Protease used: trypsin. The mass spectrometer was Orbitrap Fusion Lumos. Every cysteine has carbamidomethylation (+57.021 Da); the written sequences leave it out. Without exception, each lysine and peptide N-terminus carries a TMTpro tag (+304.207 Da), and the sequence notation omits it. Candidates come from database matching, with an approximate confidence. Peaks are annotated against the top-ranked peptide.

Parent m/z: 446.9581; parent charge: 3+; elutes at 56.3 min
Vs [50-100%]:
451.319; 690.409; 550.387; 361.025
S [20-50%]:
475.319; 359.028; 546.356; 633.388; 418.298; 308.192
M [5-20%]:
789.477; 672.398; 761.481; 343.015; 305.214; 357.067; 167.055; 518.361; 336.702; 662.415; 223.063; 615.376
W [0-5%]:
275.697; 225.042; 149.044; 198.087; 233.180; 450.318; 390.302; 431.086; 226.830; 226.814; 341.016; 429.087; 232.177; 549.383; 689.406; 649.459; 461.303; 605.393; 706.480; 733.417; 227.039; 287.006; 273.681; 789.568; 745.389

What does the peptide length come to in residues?
Number of residues: 8.

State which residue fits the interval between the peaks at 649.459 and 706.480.
Delta = 57.021; match: glycine (G) (residue mass 57.021).

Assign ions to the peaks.
275.697 -> y2^2 | 305.214 -> intact tag | 390.302 -> a1 | 418.298 -> b1 | 451.319 -> y1 | 475.319 -> b2 | 518.361 -> a3 | 546.356 -> b3 | 550.387 -> y2 | 605.393 -> a4 | 615.376 -> b4-H2O | 633.388 -> b4 | 649.459 -> y3 | 662.415 -> a5 | 672.398 -> b5-H2O | 690.409 -> b5 | 706.480 -> y4 | 761.481 -> a6 | 789.477 -> b6

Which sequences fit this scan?
LGASGVVK
Reliability: 0.99

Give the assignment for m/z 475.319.
Assignment for m/z 475.319: b2, i.e. the first 2 residues (LG), charge 1+.

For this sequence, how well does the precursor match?
Calculation gives m/z 446.9582, hence an error of -0.2 ppm.

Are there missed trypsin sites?
The peptide contains none.

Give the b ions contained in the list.
b1, b2, b3, b4, b5 and b6.